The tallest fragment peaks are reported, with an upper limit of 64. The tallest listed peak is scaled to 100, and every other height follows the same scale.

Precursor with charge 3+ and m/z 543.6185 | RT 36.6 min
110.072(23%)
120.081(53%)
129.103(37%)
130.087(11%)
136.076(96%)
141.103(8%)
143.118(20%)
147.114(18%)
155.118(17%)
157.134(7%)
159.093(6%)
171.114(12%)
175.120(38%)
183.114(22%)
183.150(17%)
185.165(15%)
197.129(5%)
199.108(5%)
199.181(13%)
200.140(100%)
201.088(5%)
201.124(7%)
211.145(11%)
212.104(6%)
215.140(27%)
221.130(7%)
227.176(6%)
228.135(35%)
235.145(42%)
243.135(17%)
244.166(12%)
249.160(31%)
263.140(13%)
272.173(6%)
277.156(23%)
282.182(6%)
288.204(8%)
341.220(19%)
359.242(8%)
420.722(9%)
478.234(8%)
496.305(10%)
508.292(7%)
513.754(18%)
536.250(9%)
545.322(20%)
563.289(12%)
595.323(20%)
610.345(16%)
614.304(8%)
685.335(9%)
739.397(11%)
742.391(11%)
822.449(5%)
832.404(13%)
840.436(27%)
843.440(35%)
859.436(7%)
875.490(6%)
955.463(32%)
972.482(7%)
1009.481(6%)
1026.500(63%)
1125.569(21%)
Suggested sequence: NLLYVADTENHALR [85%]; or NILYVADTENHALR [15%]
I/L variants: identical fragment masses.
Elemental formula: C71H113N21O23
Calculated mass: 1627.8318 Da
Mass error: +1.1 ppm
Explained intensity: 59%
Neutral mass: 1627.834 Da
Stretches of unproven order: N1-L2, T8-E9
Identified fragments, assuming the first:
- imm H, 110.072
- imm Y, 136.076
- internal VA-CO, 143.118
- internal VA, 171.114
- y1, 175.120
- internal LL-CO, 199.181
- a2, 200.140
- internal LL, 227.176
- b2, 228.135
- internal YV-CO, 235.145
- internal LY-CO, 249.160
- internal YV, 263.140
- internal LY, 277.156
- y2, 288.204
- b3, 341.220
- y3, 359.242
- y7²⁺, 420.722
- y8²⁺, 478.234
- y4, 496.305
- y9²⁺, 513.754
- y10²⁺, 563.289
- y5, 610.345
- y7, 840.436
- y8, 955.463
- y9-NH3, 1009.481
- y9, 1026.500
- y10, 1125.569
Another precursor seems to contribute: LETFSAVYR/2 at m/z 543.29, with b2 243.135, y4 508.292, y5 595.323, y6 742.391, y7 843.440, y8 972.482

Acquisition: Digested with trypsin. Fragmentation | HCD.